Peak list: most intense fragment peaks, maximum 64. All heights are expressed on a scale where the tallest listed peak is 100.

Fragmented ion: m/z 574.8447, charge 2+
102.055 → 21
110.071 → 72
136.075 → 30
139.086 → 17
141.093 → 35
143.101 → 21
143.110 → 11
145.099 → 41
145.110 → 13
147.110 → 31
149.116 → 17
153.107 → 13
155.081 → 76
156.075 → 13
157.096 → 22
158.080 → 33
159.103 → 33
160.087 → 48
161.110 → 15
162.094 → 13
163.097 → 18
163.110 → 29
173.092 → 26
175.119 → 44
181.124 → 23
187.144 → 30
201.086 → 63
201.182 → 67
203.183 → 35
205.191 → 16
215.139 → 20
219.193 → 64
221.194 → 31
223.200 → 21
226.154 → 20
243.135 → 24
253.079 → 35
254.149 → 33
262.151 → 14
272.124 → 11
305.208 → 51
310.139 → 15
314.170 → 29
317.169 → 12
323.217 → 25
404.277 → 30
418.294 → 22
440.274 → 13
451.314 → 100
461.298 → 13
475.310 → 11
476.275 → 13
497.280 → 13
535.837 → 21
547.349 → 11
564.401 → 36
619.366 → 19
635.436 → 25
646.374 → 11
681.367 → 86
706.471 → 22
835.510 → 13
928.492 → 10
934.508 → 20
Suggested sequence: AELEAALK(+304.21)
Estimated probability: 0.99
Close rivals: n/a
Mass error: -0.6 ppm
Share of listed intensity explained: 18%
Cleavages seen: 6 of 7
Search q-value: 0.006
Neutral mass: 1147.675 Da
What each peak is:
102.055 → 21 (imm E)
110.071 → 72 (unknown)
136.075 → 30 (unknown)
139.086 → 17 (unknown)
141.093 → 35 (unknown)
143.101 → 21 (unknown)
143.110 → 11 (unknown)
145.099 → 41 (unknown)
145.110 → 13 (unknown)
147.110 → 31 (unknown)
149.116 → 17 (unknown)
153.107 → 13 (unknown)
155.081 → 76 (unknown)
156.075 → 13 (unknown)
157.096 → 22 (unknown)
158.080 → 33 (unknown)
159.103 → 33 (unknown)
160.087 → 48 (unknown)
161.110 → 15 (unknown)
162.094 → 13 (unknown)
163.097 → 18 (unknown)
163.110 → 29 (unknown)
173.092 → 26 (a2)
175.119 → 44 (unknown)
181.124 → 23 (unknown)
187.144 → 30 (unknown)
201.086 → 63 (b2)
201.182 → 67 (unknown)
203.183 → 35 (unknown)
205.191 → 16 (unknown)
215.139 → 20 (unknown)
219.193 → 64 (unknown)
221.194 → 31 (unknown)
223.200 → 21 (unknown)
226.154 → 20 (unknown)
243.135 → 24 (unknown)
253.079 → 35 (unknown)
254.149 → 33 (unknown)
262.151 → 14 (unknown)
272.124 → 11 (unknown)
305.208 → 51 (unknown)
310.139 → 15 (unknown)
314.170 → 29 (b3)
317.169 → 12 (unknown)
323.217 → 25 (unknown)
404.277 → 30 (unknown)
418.294 → 22 (unknown)
440.274 → 13 (unknown)
451.314 → 100 (y1)
461.298 → 13 (unknown)
475.310 → 11 (unknown)
476.275 → 13 (unknown)
497.280 → 13 (unknown)
535.837 → 21 (unknown)
547.349 → 11 (unknown)
564.401 → 36 (y2)
619.366 → 19 (unknown)
635.436 → 25 (y3)
646.374 → 11 (unknown)
681.367 → 86 (unknown)
706.471 → 22 (y4)
835.510 → 13 (y5)
928.492 → 10 (unknown)
934.508 → 20 (unknown)

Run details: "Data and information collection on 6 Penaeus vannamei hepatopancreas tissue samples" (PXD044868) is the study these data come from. Origin (species): Penaeus vannamei. Experimental condition: material: hepatopancreas; treatment: white spot syndrome virus infection; time: 12 h post infection. Cleaved with trypsin. Instrument | Q Exactive HF.